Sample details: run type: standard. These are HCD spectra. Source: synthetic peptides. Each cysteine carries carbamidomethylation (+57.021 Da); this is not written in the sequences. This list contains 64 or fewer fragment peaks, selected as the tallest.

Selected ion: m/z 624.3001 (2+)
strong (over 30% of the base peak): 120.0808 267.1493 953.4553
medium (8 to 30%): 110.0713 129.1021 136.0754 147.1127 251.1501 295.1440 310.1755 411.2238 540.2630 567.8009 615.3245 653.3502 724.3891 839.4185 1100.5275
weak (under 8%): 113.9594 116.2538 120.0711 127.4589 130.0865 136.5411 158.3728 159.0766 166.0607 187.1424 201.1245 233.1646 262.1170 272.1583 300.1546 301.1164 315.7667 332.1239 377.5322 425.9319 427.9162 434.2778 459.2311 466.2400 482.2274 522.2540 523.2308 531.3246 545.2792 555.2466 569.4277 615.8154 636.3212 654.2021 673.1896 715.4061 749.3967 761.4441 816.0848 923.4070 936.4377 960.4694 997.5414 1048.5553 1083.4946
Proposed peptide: FFNDAIETYK (0.99)
Molecular formula: C59H82N12O18 | Theoretical neutral mass: 1246.5870 Da | Precursor mass error: -1.1 ppm | Matched intensity: 67% | Backbone bonds with an ion: 9 of 9
Labelled peaks: immonium F at 120.08, y1-H2O at 129.10, y1-NH3 at 130.09, immonium Y at 136.08, y1 at 147.11, int(FN) at 262.12, a2 at 267.15, b2 at 295.14, int(DAI) at 300.15, int(NDA) at 301.12, y2 at 310.18, y3 at 411.22, y4-H2O at 522.25, y4 at 540.26, y5-NH3 at 636.32, y5 at 653.35, y6 at 724.39, y7 at 839.42, y8-NH3 at 936.44, y8 at 953.46, y9 at 1100.53